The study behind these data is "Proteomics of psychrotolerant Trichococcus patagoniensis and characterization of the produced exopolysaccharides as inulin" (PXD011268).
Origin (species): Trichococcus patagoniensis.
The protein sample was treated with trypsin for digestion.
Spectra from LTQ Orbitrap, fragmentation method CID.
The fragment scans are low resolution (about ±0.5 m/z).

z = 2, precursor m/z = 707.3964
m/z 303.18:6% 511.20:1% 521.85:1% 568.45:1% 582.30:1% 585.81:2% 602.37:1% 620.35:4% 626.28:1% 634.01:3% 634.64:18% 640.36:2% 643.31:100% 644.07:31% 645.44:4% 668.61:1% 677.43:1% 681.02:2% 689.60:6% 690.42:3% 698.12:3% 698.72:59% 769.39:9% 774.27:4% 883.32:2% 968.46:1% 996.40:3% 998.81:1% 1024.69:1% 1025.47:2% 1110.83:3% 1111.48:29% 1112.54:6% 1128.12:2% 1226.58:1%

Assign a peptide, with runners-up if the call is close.
LIQREENLDRK - 0.99

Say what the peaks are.
303.18 y2, 645.44 y5, 774.27 y6, 640.36 b5, 769.39 b6, 883.32 b7, 996.40 b8, 1111.48 b9, 634.64 b10^2+, 698.72 p-18^2+, 1112.54 b9 M+1

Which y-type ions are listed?
y2, y5 and y6.

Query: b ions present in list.
b5, b6, b7, b8, b9 and b10.

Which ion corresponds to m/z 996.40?
The peak at m/z 996.40 is b8: the first 8 residues (LIQREENL), charge 1+.

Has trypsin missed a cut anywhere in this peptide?
Missed sites: 2, after R4 and R10.